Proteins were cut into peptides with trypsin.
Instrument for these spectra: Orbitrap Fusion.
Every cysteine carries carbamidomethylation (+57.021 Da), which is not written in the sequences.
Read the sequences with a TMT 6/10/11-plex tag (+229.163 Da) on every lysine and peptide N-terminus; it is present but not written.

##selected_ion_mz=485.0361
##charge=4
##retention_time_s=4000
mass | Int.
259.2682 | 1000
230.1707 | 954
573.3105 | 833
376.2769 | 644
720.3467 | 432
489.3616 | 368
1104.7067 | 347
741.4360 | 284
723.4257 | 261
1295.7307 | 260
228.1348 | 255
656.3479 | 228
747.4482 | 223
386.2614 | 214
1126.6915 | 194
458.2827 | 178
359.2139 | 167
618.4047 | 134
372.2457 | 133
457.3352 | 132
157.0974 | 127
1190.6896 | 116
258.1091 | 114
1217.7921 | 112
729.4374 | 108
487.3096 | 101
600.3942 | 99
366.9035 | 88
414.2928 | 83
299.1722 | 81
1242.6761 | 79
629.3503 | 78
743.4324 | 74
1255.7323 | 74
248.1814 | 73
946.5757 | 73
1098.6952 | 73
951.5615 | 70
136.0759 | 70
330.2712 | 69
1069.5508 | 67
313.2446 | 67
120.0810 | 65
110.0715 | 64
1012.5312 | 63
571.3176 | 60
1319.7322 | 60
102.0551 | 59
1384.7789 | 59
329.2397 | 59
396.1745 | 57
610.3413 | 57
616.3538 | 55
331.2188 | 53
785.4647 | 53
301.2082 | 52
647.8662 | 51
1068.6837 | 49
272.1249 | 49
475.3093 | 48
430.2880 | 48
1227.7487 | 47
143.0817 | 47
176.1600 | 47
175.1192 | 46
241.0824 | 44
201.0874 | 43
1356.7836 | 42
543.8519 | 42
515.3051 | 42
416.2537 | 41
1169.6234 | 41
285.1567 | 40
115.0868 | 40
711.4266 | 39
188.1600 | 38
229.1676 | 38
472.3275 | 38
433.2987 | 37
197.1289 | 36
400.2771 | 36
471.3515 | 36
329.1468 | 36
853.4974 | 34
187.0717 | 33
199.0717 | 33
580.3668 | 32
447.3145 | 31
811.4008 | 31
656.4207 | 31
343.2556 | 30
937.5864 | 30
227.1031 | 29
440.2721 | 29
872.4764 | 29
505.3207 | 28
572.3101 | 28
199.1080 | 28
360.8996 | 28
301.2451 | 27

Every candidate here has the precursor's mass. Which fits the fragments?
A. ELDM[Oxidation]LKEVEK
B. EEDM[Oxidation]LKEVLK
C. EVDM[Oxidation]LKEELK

The answer is EVDM[Oxidation]LKEELK, option C. Ion matches (b and y): 3 for A, 3 for B and 12 for C.

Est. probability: 0.99
Explained peaks: {"y1": 376.2769, "y2": 489.3616, "y3": 618.4047, "y4": 747.4482, "y5": 1104.7067, "y6": 1217.7921, "b1": 359.2139, "b2": 458.2827, "b3": 573.3105, "b4": 720.3467, "b6": 1190.6896, "b7": 1319.7322, "y2-H2O": 471.3515, "y3-H2O": 600.3942, "y4-H2O": 729.4374, "y5-H2O^2": 543.8519, "b2-H2O": 440.2721, "b4-CH4SO": 656.3479, "b6-CH4SO": 1126.6915, "b7-CH4SO": 1255.7323, "b8-CH4SO": 1384.7789, "a1": 331.2188, "a2": 430.2880, "int KEE": 616.3538, "imm(E)": 102.0551, "cleaved tag": 230.1707}